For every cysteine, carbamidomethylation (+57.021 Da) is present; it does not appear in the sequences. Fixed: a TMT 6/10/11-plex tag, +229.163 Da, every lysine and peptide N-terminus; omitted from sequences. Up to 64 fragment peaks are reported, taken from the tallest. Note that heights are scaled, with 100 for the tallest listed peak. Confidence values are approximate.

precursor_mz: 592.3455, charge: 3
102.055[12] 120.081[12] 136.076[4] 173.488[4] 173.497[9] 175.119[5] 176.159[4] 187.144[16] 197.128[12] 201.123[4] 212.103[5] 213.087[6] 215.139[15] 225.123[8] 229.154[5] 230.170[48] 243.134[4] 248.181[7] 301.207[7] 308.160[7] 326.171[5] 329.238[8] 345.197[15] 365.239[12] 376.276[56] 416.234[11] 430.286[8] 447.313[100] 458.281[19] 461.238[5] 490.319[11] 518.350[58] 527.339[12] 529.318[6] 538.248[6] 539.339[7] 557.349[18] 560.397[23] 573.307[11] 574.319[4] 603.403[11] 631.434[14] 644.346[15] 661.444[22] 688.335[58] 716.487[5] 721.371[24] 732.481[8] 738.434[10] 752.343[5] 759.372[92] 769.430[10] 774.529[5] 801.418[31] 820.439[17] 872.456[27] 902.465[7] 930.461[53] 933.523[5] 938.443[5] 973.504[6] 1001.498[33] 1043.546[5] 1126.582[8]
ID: DIDDLELTLAKA
Estimated confidence: very high, 99%
Formula: C73[13C]8H137N15[15N]2O26
Precursor mass error: +1.0 ppm
Bond coverage: 10 of 11
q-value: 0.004
Residues the ladder does not order: K11-A12
Fragment assignments: y2 = 447.313 | b4 = 688.335 | y3 = 518.350 | b6 = 930.461 | cleaved tag = 230.170 | b5 = 801.418 | b2 = 458.281 | b1 = 345.197 | y4 = 631.434 | E immonium = 102.055 | b3 = 573.307 | a2 = 430.286 | y5 = 732.481 | b8-18 = 1126.582 | a6 = 902.465 | b7 = 1043.546

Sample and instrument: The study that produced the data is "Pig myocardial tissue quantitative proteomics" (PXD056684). Organism of origin: Sus scrofa domesticus. Proteins were cut into peptides with trypsin. MS2 spectra: HCD, acquired on Orbitrap Fusion.